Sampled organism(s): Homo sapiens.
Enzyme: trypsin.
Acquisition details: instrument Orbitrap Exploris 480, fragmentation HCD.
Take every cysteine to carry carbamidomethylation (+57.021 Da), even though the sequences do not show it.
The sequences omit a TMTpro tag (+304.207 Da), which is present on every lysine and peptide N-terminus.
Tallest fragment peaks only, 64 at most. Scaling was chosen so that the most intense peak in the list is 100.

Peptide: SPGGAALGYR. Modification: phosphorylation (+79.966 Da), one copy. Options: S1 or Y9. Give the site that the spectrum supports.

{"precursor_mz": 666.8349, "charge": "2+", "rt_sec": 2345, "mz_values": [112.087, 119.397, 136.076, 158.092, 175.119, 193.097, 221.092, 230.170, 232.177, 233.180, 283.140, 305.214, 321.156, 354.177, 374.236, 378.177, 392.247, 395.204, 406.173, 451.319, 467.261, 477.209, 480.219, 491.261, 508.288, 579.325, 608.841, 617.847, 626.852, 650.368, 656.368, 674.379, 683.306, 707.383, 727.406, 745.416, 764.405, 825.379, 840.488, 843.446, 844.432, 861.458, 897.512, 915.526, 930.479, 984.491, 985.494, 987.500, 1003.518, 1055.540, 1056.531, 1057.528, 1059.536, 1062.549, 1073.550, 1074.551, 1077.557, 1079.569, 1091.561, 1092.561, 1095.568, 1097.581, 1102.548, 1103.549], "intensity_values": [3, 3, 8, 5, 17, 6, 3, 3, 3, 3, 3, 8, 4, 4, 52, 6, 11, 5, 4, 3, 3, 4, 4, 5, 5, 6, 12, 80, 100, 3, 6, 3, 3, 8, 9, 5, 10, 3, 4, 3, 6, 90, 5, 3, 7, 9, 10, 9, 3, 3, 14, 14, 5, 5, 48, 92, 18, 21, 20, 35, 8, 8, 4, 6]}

The evidence from y7+ at 707.383, y8+ at 764.405 and y9+ at 861.458 fits S1 and not Y9. The modification lies on S1, hence S(ph)PGGAALGYR.

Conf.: confident
Fragment ions: 112.087 = R-NH3 immonium, 136.076 = Y immonium, 158.092 = y1-NH3+, 175.119 = y1+, 283.140 = int PGGA, 305.214 = whole tag, 321.156 = y2-NH3+, 354.177 = int PGGAA, 378.177 = y3-NH3+, 395.204 = y3+, 467.261 = int PGGAAL, 491.261 = y4-NH3+, 508.288 = y4+, 579.325 = y5+, 617.847 = p-H3PO4++, 650.368 = y6+, 656.368 = b5-H3PO4+, 683.306 = b4+, 707.383 = y7+, 727.406 = b6-H3PO4+, 764.405 = y8+, 825.379 = b6+, 840.488 = b7-H3PO4+, 844.432 = y9-NH3+, 861.458 = y9+, 897.512 = b8-H3PO4+